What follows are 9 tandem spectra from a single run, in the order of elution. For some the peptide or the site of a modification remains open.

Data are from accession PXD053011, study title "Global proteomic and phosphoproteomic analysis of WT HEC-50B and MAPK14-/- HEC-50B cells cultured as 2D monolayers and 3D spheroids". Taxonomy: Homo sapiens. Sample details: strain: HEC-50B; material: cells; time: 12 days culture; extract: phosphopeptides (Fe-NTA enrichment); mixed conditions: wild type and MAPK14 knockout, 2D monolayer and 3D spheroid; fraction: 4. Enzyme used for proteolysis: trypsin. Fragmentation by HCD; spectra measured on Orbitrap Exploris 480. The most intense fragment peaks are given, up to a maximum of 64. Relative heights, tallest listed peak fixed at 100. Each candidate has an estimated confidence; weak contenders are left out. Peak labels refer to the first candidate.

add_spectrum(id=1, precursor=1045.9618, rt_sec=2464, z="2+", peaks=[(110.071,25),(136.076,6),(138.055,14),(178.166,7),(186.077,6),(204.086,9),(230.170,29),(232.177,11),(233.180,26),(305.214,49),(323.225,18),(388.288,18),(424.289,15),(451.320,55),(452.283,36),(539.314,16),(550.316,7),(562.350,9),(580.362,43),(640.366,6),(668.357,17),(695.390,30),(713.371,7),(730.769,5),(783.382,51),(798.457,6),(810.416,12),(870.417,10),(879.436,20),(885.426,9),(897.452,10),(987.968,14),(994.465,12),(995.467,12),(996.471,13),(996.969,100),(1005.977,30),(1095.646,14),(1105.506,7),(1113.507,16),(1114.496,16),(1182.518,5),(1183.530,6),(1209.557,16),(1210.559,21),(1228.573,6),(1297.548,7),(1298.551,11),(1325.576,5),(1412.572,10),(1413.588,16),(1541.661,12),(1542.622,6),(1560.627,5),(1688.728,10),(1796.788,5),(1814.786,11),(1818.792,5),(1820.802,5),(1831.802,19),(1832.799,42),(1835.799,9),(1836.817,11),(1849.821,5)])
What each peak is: 451.320 = y1 | 580.362 = y2 | 695.390 = y3 | 810.416 = y4 | 452.283 = b1 | 539.314 = b2 | 668.357 = b3 | 783.382 = b4 | 870.417 = b5 | 1113.507 = b7 | 562.350 = y2-H2O | 879.436 = y5-H3PO4 | 994.465 = y6-H3PO4 | 1209.557 = y8-H3PO4 | 1182.518 = b8-H3PO4 | 1297.548 = b9-H3PO4 | 1412.572 = b10-H3PO4 | 424.289 = a1 | 640.366 = a3 | 996.471 = precursor-H3PO4++ | 305.214 = whole tag | 995.467 = y6-H3PO4 iso1 | 996.969 = precursor-H3PO4++ iso1 | 1183.530 = b8-H3PO4 iso1 | 1210.559 = y8-H3PO4 iso1 | 1298.551 = b9-H3PO4 iso1
Best candidate: [TMTpro]-FSEDSQDS[Phospho]DDEK[TMTpro] as its M+1 isotope [0.99]

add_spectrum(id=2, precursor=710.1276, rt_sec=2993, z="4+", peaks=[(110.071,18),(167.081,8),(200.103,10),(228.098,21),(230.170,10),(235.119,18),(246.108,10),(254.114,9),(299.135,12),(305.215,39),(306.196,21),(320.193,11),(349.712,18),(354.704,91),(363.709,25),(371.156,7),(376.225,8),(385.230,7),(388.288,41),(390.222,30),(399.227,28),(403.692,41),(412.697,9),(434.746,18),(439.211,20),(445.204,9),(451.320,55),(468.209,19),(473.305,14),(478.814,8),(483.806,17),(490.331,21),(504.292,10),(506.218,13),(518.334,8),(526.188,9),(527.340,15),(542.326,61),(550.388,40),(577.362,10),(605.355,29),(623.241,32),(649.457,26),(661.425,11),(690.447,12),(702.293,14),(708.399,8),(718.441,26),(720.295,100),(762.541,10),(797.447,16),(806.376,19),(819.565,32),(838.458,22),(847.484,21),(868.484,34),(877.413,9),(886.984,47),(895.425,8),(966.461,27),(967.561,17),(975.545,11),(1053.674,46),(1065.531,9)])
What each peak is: 451.320 = y1 | 550.388 = y2 | 649.457 = y3 | 762.541 = y4 | 819.565 = y5 | 478.814 = y6++ | 1053.674 = y7 | 527.340 = y7++ | 838.458 = y13++ | 886.984 = y14++ | 473.305 = b2 | 895.425 = b6 | 966.461 = b7 | 1065.531 = b8 | 542.326 = b3-H3PO4 | 806.376 = b5-H2O | 797.447 = b6-H3PO4 | 877.413 = b6-H2O | 868.484 = b7-H3PO4 | 967.561 = b8-H3PO4 | 371.156 = internal PGTD | 468.209 = internal PPGTD | 504.292 = internal PHGLV | 623.241 = internal PGTDHD | 110.071 = Imm-H | 305.215 = whole tag
Best candidate: [TMTpro]-PAS[Phospho]PSAAVPPGTDHDPHGLVVK[TMTpro] [0.99]

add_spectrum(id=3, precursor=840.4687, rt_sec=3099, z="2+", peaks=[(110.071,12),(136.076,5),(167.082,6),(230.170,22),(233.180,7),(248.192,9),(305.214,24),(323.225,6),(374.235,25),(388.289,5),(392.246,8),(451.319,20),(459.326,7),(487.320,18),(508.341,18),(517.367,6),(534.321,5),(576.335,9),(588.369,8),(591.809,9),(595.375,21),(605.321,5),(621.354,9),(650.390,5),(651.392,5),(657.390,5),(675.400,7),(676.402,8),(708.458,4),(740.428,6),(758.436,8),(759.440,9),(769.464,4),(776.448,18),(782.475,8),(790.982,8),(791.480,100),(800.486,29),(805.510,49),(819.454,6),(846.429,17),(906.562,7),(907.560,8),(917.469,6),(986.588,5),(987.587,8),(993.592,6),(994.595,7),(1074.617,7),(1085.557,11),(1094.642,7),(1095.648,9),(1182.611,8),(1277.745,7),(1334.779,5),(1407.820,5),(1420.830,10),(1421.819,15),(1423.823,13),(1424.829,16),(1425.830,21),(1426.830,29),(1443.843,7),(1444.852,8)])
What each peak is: 451.319 = y1 | 508.341 = y2 | 595.375 = y3 | 708.458 = y4 | 805.510 = y5 | 906.562 = y6 | 993.592 = y7 | 1094.642 = y8 | 487.320 = b2-H3PO4 | 588.369 = b3-H3PO4 | 675.400 = b4-H3PO4 | 776.448 = b5-H3PO4 | 986.588 = b7-H3PO4 | 790.982 = precursor-H3PO4++ | 305.214 = whole tag | 676.402 = b4-H3PO4 iso1 | 791.480 = precursor-H3PO4++ iso1 | 907.560 = y6 iso1 | 987.587 = b7-H3PO4 iso1 | 994.595 = y7 iso1 | 1095.648 = y8 iso1
Best candidate: [TMTpro]-S[Phospho]ITSTPLSGK[TMTpro] as its M+1 isotope [0.95]

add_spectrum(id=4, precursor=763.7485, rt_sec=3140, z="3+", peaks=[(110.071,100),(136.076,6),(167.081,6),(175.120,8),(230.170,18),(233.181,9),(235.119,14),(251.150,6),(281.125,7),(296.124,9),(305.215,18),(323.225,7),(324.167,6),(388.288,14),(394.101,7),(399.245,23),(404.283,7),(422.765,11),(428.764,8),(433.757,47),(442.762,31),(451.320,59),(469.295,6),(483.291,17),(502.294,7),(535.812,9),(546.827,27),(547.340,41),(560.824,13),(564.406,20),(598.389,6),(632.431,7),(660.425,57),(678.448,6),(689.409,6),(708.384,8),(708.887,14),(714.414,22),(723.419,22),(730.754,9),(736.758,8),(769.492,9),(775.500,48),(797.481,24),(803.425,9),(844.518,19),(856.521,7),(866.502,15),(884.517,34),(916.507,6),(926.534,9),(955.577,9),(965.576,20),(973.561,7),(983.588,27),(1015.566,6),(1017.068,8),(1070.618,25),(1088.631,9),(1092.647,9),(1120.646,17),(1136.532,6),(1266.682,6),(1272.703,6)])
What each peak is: 451.320 = y1 | 564.406 = y2 | 678.448 = y3 | 775.500 = y4 | 547.340 = b2 | 660.425 = b3 | 797.481 = b4 | 399.245 = b4++ | 884.517 = b5 | 442.762 = b5++ | 983.588 = b6 | 1120.646 = b7 | 560.824 = b7++ | 844.518 = y5-H3PO4 | 422.765 = y5-H3PO4++ | 973.561 = y6-H3PO4 | 1070.618 = y7-H3PO4 | 535.812 = y7-H3PO4++ | 866.502 = b5-H2O | 433.757 = b5-H2O++ | 965.576 = b6-H2O | 483.291 = b6-H2O++ | 708.384 = b10-H3PO4++ | 632.431 = a3 | 769.492 = a4 | 856.521 = a5 | 1092.647 = a7 | 730.754 = precursor-H3PO4+++ | 235.119 = internal HP | 251.150 = internal LH | 324.167 = internal HSV | 394.101 = internal PES[Phospho] | 110.071 = Imm-H | 305.215 = whole tag | 708.887 = b10-H3PO4++ iso1
Best candidate: [TMTpro]-ELLHSVHPES[Phospho]PNLK[TMTpro] as its M+1 isotope [0.99]

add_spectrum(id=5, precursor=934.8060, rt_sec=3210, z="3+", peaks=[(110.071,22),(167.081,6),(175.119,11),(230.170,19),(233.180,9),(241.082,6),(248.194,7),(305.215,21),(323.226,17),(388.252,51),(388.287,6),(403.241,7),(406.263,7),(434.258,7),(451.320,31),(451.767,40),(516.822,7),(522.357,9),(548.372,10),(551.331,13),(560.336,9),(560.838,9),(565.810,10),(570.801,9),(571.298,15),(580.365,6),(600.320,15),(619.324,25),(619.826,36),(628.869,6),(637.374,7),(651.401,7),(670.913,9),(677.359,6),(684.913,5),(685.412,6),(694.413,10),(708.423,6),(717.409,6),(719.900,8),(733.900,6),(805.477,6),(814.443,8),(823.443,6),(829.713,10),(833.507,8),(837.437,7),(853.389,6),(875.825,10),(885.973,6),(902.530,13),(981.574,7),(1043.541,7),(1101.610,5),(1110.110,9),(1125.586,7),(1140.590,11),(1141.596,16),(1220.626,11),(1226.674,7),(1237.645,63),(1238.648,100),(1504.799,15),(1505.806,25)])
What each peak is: 175.119 = y1 | 1043.541 = y9 | 1140.590 = y10 | 570.801 = y10++ | 1237.645 = y11 | 619.324 = y11++ | 1504.799 = y14 | 565.810 = b4++ | 1220.626 = y11-NH3 | 516.822 = b4-H3PO4++ | 600.320 = b5-H3PO4++ | 677.359 = b7-H3PO4++ | 733.900 = b8-H3PO4++ | 110.071 = Imm-H | 305.215 = whole tag | 571.298 = y10++ iso1 | 619.826 = y11++ iso1 | 1141.596 = y10 iso1 | 1238.648 = y11 iso1 | 1505.806 = y14 iso1
Best candidate: [TMTpro]-T[Phospho]PK[TMTpro]DS[Phospho]PGIPPSANAHQLFR as its M+1 isotope [0.90]

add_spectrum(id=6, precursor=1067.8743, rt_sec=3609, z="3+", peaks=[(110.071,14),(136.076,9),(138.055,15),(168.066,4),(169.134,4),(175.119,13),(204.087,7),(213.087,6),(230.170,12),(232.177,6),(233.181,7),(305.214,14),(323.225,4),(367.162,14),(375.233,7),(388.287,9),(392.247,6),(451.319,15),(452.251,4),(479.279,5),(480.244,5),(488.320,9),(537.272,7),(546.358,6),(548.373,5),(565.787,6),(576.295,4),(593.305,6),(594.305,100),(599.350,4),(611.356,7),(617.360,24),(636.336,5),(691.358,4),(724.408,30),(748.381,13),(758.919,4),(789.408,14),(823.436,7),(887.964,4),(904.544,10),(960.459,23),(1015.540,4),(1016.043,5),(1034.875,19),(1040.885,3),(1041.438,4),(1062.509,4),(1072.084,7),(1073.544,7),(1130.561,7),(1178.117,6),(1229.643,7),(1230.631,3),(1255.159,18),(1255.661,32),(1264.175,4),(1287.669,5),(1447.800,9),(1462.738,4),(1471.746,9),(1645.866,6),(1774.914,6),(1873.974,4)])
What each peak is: 175.119 = y1 | 375.233 = y3 | 488.320 = y4 | 617.360 = y5 | 789.408 = y7 | 611.356 = y8++ | 1447.800 = y10 | 724.408 = y10++ | 392.247 = b1 | 479.279 = b2 | 594.305 = b3 | 691.358 = b4 | 748.381 = b5 | 960.459 = b7 | 1073.544 = b8 | 1130.561 = b9 | 1229.643 = b10 | 599.350 = y5-H2O | 758.919 = y11-H3PO4++ | 1645.866 = y12-H3PO4 | 823.436 = y12-H3PO4++ | 1774.914 = y13-H3PO4 | 887.964 = y13-H3PO4++ | 1873.974 = y14-H3PO4 | 1015.540 = y16-H3PO4++ | 1072.084 = y17-H3PO4++ | 1178.117 = y19-H3PO4++ | 1255.159 = y21-H3PO4++ | 576.295 = b3-H2O | 1034.875 = precursor-H3PO4+++ | 213.087 = internal DP | 367.162 = internal DPGP | 480.244 = internal PGPDI | 305.214 = whole tag | 1016.043 = y16-H3PO4++ iso1 | 1255.661 = y21-H3PO4++ iso1
Best candidate: [TMTpro]-SSDPGPDIGVVEES[Phospho]PEK[TMTpro]GDEISLR as its M+1 isotope [0.99]

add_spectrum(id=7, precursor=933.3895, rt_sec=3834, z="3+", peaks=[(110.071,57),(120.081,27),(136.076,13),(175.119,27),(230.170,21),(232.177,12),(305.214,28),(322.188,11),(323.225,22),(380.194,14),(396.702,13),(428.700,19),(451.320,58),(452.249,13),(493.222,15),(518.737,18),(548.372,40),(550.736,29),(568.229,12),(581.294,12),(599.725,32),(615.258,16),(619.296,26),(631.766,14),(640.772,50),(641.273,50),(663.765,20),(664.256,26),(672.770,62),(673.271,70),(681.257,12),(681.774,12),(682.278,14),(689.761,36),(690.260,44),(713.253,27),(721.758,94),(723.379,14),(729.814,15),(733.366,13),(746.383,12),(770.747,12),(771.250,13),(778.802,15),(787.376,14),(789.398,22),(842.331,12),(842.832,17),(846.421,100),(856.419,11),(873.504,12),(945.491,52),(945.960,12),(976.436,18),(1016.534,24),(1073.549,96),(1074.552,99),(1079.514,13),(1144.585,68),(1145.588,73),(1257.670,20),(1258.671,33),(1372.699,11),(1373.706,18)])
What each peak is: 175.119 = y1 | 619.296 = y5 | 789.398 = y7 | 846.421 = y8 | 945.491 = y9 | 1016.534 = y10 | 1073.549 = y11 | 1144.585 = y12 | 1257.670 = y13 | 1372.699 = y14 | 452.249 = b1 | 581.294 = b2 | 770.747 = b9++ | 787.376 = b4-H3PO4 | 599.725 = b7-H3PO4++ | 721.758 = b9-H3PO4++ | 842.331 = b12-H3PO4++ | 110.071 = Imm-H | 305.214 = whole tag | 771.250 = b9++ iso1 | 842.832 = b12-H3PO4++ iso1 | 1074.552 = y11 iso1 | 1145.588 = y12 iso1 | 1258.671 = y13 iso1 | 1373.706 = y14 iso1
Best candidate: [TMTpro]-M[Oxidation]ES[Phospho]HS[Phospho]EDEDLAGAVGGLGWNSR as its M+1 isotope [0.99]

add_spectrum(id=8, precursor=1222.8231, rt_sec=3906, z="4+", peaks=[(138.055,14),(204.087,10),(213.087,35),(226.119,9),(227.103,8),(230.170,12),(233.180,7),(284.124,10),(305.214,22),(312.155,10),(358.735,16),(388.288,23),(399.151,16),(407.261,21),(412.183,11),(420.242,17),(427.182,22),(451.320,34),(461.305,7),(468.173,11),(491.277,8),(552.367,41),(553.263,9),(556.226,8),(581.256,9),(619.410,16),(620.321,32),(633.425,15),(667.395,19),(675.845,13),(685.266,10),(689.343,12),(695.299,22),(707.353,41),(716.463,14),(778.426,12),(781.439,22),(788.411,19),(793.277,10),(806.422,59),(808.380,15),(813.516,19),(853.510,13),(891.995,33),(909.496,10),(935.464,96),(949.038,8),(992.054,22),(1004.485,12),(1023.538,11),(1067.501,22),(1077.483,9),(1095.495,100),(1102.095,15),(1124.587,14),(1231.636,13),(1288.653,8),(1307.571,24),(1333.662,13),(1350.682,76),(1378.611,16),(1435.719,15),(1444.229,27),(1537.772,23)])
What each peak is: 451.320 = y1 | 552.367 = y2 | 667.395 = y3 | 781.439 = y4 | 909.496 = y5 | 1023.538 = y6 | 1124.587 = y7 | 1350.682 = y9 | 675.845 = y9++ | 891.995 = y10++ | 992.054 = y12++ | 1102.095 = y14++ | 1288.653 = y17++ | 1444.229 = y20++ | 420.242 = b1 | 491.277 = b2 | 620.321 = b3 | 707.353 = b4 | 806.422 = b5 | 935.464 = b6 | 1095.495 = b7 | 1307.571 = b9 | 1378.611 = b10 | 1333.662 = y9-NH3 | 1435.719 = y20-NH3++ | 689.343 = b4-H2O | 788.411 = b5-H2O | 1077.483 = b7-H2O | 778.426 = a5 | 1067.501 = a7 | 213.087 = internal PD | 227.103 = internal PE | 284.124 = internal PDA | 312.155 = internal PDV | 399.151 = internal PDAD | 427.182 = internal PDVD | 556.226 = internal PDVDE | 633.425 = internal SIK[TMTpro] | 685.266 = internal PDVDEE | 305.214 = whole tag
Best candidate: [TMTpro]-DAESVEC[Carbamidomethyl]PDADS[Phospho]LN[Deamidated]IPDVDEEGYSIK[TMTpro]PETNQNDTK[TMTpro] [0.60] or [TMTpro]-DAESVEC[Carbamidomethyl]PDADS[Phospho]LNIPDVDEEGYSIK[TMTpro]PETNQNDTK[TMTpro] as its M+1 isotope [0.30]
A deamidated peptide is hard to tell from a heavier isotope of the unmodified one.

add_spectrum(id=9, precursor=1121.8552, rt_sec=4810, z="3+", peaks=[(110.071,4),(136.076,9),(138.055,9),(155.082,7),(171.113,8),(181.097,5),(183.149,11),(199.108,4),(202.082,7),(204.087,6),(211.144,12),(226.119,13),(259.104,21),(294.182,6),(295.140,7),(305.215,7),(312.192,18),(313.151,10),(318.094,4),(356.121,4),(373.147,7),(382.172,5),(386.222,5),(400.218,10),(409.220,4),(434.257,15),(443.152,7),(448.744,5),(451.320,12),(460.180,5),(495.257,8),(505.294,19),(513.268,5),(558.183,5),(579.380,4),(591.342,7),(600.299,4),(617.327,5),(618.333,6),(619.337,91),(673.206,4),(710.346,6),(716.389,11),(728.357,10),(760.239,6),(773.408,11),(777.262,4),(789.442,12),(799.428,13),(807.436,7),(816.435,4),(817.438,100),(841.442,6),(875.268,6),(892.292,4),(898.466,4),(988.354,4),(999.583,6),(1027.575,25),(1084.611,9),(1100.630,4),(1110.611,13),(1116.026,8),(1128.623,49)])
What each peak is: 434.257 = b1 | 505.294 = b2 | 619.337 = b3 | 716.389 = b4 | 817.438 = b5 | 1027.575 = b7 | 1128.623 = b8 | 202.082 = y2-H3PO4 | 259.104 = y3-H3PO4 | 373.147 = y4-H3PO4 | 460.180 = y5-H3PO4 | 777.262 = y8-H3PO4 | 892.292 = y9-H3PO4 | 799.428 = b5-H2O | 1110.611 = b8-H2O | 591.342 = a3 | 789.442 = a5 | 999.583 = a7 | 1100.630 = a8 | 155.082 = internal PG | 171.113 = internal LG | 181.097 = internal PT-H2O | 183.149 = internal PL-CO | 199.108 = internal PT | 211.144 = internal PL | 226.119 = internal PGA | 294.182 = internal TPL-H2O | 295.140 = internal NPT-H2O | 312.192 = internal TPL | 313.151 = internal NPT | 318.094 = internal DSD | 513.268 = internal PGASSL | 136.076 = Imm-Y | 305.215 = whole tag
Best candidate: [TMTpro]-EANPTPLTPGASSLSQLGAYLDSDDSNGS[Phospho]N as its M+1 isotope [0.85] or anything else [0.15]